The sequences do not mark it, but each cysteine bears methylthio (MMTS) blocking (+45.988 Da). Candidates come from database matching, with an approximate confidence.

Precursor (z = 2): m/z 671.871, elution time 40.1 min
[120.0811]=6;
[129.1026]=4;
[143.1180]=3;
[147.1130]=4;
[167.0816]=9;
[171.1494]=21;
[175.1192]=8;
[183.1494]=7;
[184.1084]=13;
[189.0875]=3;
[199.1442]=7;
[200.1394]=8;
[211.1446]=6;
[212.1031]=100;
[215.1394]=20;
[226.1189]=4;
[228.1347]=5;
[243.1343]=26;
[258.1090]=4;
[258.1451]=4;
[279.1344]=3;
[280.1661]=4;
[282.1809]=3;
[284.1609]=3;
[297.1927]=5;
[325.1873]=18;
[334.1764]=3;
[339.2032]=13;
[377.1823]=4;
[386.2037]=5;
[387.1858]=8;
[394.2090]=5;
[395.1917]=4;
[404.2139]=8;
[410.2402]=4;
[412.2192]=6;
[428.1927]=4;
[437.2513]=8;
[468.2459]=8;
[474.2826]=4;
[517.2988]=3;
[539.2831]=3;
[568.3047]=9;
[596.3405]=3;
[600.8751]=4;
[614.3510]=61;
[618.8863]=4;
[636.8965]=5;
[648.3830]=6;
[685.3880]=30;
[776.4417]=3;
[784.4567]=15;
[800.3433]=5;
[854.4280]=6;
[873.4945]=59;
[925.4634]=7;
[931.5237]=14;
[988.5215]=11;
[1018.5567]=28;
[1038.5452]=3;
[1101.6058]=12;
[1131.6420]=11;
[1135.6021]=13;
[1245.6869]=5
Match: PNISFVAPLQEK (99%)
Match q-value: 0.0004 | Protein: Adiponectin receptor protein 2 (ADIPOR2, Q86V24) | Protein positions: 170-181 | Protein's organism: Homo sapiens | Residues whose order the peaks leave open: Q10-E11
Matched peaks: 120.0811 -> imm(F) | 129.1026 -> y1-H2O | 147.1130 -> y1 | 183.1494 -> internal PL-CO | 184.1084 -> a2 | 200.1394 -> internal NI-CO | 211.1446 -> internal PL | 212.1031 -> b2 | 228.1347 -> internal NI | 258.1090 -> internal QE | 258.1451 -> y2-H2O | 282.1809 -> internal APL | 297.1927 -> a3 | 325.1873 -> b3 | 334.1764 -> internal SFV | 339.2032 -> internal PLQ | 386.2037 -> y3-H2O | 387.1858 -> y3-NH3 | 394.2090 -> b4-H2O | 395.1917 -> b4-NH3 | 404.2139 -> y3 | 410.2402 -> internal APLQ | 412.2192 -> b4 | 468.2459 -> internal PLQE | 517.2988 -> y4 | 596.3405 -> y5-H2O | 614.3510 -> y5 | 685.3880 -> y6 | 784.4567 -> y7 | 931.5237 -> y8 | 1018.5567 -> y9 | 1131.6420 -> y10 | 1245.6869 -> y11

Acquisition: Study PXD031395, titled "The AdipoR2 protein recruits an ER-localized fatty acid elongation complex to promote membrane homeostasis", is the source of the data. Species listed for the study: Caenorhabditis elegans and Homo sapiens. Conditions of this sample: strain: HEK293; material: cells; genotype: HA::AdipoR2 stable expression; extract: anti-HA immunoprecipitate; method: Q Exactive HF, HCD. The protease used was trypsin. Ions fragmented via HCD.